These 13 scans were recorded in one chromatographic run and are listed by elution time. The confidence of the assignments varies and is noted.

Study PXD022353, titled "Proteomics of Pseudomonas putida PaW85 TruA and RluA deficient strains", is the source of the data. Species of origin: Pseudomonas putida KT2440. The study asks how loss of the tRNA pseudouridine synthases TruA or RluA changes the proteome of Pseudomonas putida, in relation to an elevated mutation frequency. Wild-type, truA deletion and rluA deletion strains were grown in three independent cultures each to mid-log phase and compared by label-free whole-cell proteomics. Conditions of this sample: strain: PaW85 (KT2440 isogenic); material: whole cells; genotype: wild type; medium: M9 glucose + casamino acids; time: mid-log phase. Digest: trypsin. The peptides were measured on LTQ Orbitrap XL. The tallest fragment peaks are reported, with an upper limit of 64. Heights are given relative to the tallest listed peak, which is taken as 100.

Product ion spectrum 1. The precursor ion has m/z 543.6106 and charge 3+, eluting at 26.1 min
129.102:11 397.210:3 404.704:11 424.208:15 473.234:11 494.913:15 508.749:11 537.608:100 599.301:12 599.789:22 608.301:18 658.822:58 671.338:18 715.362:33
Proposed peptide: QALTQAAHHC[Carbamidomethyl]AHRK
Confidence: 0.99
Not ruled out: none close
Peak assignments: 537.61 is parent-H2O^3, 658.82 is y11^2, 715.36 is y12^2, 599.79 is y10-NH3^2, 608.30 is y10^2, 671.34 is y5, 473.23 is y7^2, 404.70 is y6^2, 508.75 is y8^2, 129.10 is y1-H2O, 397.21 is b4-NH3

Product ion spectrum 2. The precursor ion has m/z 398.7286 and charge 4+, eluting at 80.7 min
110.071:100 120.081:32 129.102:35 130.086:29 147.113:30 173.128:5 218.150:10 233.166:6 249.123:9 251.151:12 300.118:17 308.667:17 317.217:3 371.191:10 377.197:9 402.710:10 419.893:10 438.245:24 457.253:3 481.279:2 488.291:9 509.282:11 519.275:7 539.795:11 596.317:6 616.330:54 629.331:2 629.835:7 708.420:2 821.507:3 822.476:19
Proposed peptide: QLRGASLLHPSDVAK
Confidence: 0.90
Not ruled out: none close
Peak assignments: 110.07 is immonium H, 616.33 is y6, 129.10 is y1-H2O, 147.11 is y1, 130.09 is y1-NH3, 438.25 is b4-NH3, 822.48 is b8-NH3, 300.12 is internal PSD, 308.67 is y6^2, 251.15 is internal LH, 509.28 is b5-NH3, 218.15 is y2, 377.20 is y7^2, 519.28 is y5, 629.84 is b12-NH3^2, 596.32 is b6-NH3, 317.22 is y3, 821.51 is b8-H2O, 481.28 is y9-H2O^2, 708.42 is b7-H2O, 629.33 is b12-H2O^2

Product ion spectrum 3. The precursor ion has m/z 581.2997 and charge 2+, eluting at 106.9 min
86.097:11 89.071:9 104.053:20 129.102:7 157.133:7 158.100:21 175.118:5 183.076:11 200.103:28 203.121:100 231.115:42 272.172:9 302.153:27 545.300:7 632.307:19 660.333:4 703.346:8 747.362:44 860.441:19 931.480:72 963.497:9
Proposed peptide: MVALSDEQLR
Confidence: 0.99
Not ruled out: none close
Peak assignments: 203.12 is a2, 931.48 is y8, 747.36 is y6, 231.12 is b2, 302.15 is b3, 104.05 is immonium M, 860.44 is y7, 86.10 is immonium L/I, 545.30 is y4, 175.12 is y1, 660.33 is y5

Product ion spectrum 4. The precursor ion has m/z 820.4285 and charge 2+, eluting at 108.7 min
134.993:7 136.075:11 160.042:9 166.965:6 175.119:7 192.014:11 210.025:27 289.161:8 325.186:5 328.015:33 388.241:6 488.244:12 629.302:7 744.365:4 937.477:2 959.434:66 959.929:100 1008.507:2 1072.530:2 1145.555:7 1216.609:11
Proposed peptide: NPLVAHAAIYSVDNR
Confidence: 0.99
Not ruled out: none close
Peak assignments: 136.08 is immonium Y, 1216.61 is y11, 289.16 is y2, 1145.56 is y10, 175.12 is y1, 325.19 is b3, 1008.51 is y9, 937.48 is y8

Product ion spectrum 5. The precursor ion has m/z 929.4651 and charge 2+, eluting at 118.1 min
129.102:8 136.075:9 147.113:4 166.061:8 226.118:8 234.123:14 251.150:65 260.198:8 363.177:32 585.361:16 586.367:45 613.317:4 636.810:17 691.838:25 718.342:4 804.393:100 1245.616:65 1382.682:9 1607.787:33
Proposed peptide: LHPQHPNVDYAYYLK
Confidence: 0.99
Not ruled out: none close
Peak assignments: 804.39 is y13^2, 251.15 is b2, 1245.62 is y10, 1607.79 is y13, 363.18 is internal HPQ, 691.84 is y11^2, 636.81 is b11^2, 136.08 is immonium Y, 1382.68 is y11, 260.20 is y2, 129.10 is y1-H2O, 226.12 is internal PQ, 718.34 is b12^2, 147.11 is y1, 613.32 is b5

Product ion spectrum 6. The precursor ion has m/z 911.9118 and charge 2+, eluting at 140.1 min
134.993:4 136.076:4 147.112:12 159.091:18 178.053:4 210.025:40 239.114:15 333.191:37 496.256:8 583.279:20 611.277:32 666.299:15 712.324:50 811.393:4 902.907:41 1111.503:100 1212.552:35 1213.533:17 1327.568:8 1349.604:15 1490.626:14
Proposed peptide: SDLSAHTPMMQQYWK
Confidence: 0.90
Not ruled out: none close
Peak assignments: 1111.50 is y8, 712.32 is b7, 902.91 is parent-H2O^2, 333.19 is y2, 1212.55 is y9, 611.28 is b6, 583.28 is a6, 159.09 is immonium W, 239.11 is internal HT, 666.30 is y10-H2O^2, 1349.60 is y10, 1490.63 is b13, 147.11 is y1, 1327.57 is b12, 496.26 is y3, 136.08 is immonium Y

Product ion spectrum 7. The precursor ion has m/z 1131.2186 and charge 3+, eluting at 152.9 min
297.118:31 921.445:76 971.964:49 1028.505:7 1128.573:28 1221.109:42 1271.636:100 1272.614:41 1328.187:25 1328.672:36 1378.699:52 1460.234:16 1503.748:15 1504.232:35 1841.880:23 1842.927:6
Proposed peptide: EGQASYTITGQSLITPAGEEPIGGEREDSASLK
Confidence: 0.90
Not ruled out: none close
Peak assignments: 1271.64 is y25^2, 921.45 is y18^2, 1378.70 is y27^2, 971.96 is y19^2, 1221.11 is y24^2, 297.12 is b3-H2O, 1128.57 is y22^2, 1328.19 is y26^2, 1841.88 is y18, 1460.23 is y28^2, 1503.75 is y29^2, 1028.51 is y20^2

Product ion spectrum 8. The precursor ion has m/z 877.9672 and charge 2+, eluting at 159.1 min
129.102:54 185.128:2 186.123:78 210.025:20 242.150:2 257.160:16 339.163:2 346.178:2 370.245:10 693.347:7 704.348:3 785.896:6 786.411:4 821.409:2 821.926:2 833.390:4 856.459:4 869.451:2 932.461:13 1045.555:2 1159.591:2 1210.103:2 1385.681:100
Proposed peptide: IAGKPENIVENMINGR
Confidence: 0.99
Not ruled out: none close
Peak assignments: 1385.68 is y12, 186.12 is internal GK, 257.16 is internal AGK, 932.46 is y8, 370.25 is b4, 693.35 is y12^2, 785.90 is y14^2, 833.39 is y7, 704.35 is y6, 1159.59 is y10, 869.45 is parent-NH3^2, 185.13 is b2, 242.15 is b3, 821.41 is y15^2, 346.18 is y3, 1045.56 is y9

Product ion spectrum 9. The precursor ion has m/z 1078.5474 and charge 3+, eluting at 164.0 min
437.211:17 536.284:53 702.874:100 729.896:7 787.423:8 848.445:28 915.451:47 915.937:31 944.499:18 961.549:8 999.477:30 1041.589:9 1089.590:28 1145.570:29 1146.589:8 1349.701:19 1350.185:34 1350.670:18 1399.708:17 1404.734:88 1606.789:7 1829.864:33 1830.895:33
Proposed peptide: GELHVISAHPSPMLSASDPAFQLSDTIEKR
Confidence: 0.90
Not ruled out: none close
Peak assignments: 702.87 is y12^2, 1404.73 is y12, 536.28 is b5, 915.45 is b18^2, 1829.86 is b18, 999.48 is b20^2, 1145.57 is y21^2, 1089.59 is y9, 848.45 is y7, 1349.70 is y25^2, 944.50 is b9, 437.21 is b4, 961.55 is y8, 1606.79 is y14

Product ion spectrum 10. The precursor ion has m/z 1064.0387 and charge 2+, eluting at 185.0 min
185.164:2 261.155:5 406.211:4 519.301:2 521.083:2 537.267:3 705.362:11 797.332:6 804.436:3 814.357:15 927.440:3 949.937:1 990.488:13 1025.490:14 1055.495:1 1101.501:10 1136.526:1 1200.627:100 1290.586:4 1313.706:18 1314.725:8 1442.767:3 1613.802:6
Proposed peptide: VIDDAGNELPLGEVGELC[Carbamidomethyl]VK
Confidence: 0.90
Not ruled out: none close
Peak assignments: 1200.63 is y11, 1313.71 is y12, 814.36 is b8, 990.49 is y9, 705.36 is y6, 797.33 is b8-NH3, 1613.80 is y15, 406.21 is y3, 804.44 is y7, 1442.77 is y13, 927.44 is b9, 519.30 is y4, 185.16 is a2

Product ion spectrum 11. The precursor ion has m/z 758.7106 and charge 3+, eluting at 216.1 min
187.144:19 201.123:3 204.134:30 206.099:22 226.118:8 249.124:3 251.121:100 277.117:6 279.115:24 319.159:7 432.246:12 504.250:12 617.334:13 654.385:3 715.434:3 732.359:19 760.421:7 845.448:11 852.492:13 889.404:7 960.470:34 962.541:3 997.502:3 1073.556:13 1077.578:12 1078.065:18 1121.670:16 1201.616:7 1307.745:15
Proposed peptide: APNDITYNLAQIDLDITNNR
Confidence: 0.90
Not ruled out: none close
Peak assignments: 960.47 is y8, 732.36 is y6, 1073.56 is y9, 617.33 is y5, 504.25 is y4, 845.45 is y7, 889.40 is b8, 1201.62 is y10

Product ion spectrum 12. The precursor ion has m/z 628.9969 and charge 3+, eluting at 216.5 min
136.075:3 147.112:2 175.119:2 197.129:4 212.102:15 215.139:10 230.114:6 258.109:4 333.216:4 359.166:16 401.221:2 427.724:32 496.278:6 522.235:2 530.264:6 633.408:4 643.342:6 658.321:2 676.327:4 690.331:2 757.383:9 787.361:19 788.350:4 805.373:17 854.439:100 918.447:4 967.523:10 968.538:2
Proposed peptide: ELGFTQEIIPNFYSVK
Confidence: 0.50
Not ruled out: EIGFTQEIIPNFYSVK (0.50)
The sequence fits with Ile and with Leu.
Peak assignments (first sequence): 854.44 is y7, 427.72 is y7^2, 787.36 is b7-H2O, 805.37 is b7, 212.10 is internal PN, 215.14 is a2, 967.52 is y8, 757.38 is y6, 530.26 is b5-H2O, 496.28 is y4, 643.34 is y5, 230.11 is internal TQ, 788.35 is b7-NH3, 676.33 is b6, 918.45 is b8, 258.11 is internal QE, 333.22 is y3, 136.08 is immonium Y, 522.24 is internal PNFY, 147.11 is y1, 658.32 is b6-H2O

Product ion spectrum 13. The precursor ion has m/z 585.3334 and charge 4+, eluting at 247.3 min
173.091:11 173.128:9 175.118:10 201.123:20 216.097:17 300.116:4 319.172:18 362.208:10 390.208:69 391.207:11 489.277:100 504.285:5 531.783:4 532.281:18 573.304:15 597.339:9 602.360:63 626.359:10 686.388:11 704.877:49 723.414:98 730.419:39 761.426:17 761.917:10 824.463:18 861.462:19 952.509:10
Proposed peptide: TAAFLISIISQLQQTPPPKER
Confidence: 0.99
Not ruled out: none close
Peak assignments: 723.41 is y6, 704.88 is y12^2, 201.12 is internal IS, 824.46 is y7, 532.28 is y9-NH3^2, 216.10 is internal SQ, 761.43 is y13^2, 686.39 is b7-H2O, 173.09 is b2, 626.36 is y5, 362.21 is y6^2, 952.51 is y8, 175.12 is y1, 597.34 is y10^2, 173.13 is internal IS-CO, 504.29 is b5, 531.78 is y9-H2O^2